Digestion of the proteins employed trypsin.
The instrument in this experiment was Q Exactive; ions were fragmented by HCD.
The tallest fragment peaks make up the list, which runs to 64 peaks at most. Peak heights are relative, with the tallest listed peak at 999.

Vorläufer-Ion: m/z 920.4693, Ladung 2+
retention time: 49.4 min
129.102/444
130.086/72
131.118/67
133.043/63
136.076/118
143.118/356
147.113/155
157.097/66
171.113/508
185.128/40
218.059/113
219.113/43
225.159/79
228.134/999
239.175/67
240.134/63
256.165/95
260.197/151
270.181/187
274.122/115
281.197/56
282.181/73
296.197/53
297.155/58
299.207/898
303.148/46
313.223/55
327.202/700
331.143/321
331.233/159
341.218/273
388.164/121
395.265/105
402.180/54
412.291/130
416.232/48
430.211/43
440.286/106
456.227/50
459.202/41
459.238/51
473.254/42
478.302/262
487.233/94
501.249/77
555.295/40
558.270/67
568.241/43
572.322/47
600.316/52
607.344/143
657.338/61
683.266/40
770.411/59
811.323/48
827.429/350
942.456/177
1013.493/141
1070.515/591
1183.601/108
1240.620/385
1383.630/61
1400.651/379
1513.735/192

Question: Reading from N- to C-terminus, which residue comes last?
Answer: K, lysine.

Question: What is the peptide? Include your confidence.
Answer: AVGVIC(cam)GLGADGYEFALK
Match probability: 99%
Alternative assignments: n/a

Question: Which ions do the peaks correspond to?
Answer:
y1-H2O 129.10
y1-NH3 130.09
C(cam) immonium 133.04
Y immonium 136.08
a2 143.12
y1 147.11
int(VG) 157.10
b2 171.11
int(AL) 185.13
int(C(cam)G) 218.06
int(FA) 219.11
b3 228.13
int(VGV) 256.17
y2 260.20
int(GVI) 270.18
int(IC(cam)) 274.12
a4 299.21
y3-H2O 313.22
b4 327.20
int(IC(cam)G) 331.14
y3 331.23
int(C(cam)GLG) 388.16
a5 412.29
int(GVIC(cam)) 430.21
b5 440.29
y4 478.30
a6 572.32
b6 600.32
y5 607.34
b7 657.34
y8 942.46
y11 1183.60
y12 1240.62
y13-NH3 1383.63
y13 1400.65
y14 1513.74

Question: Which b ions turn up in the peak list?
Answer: b2, b3, b4, b5, b6 and b7.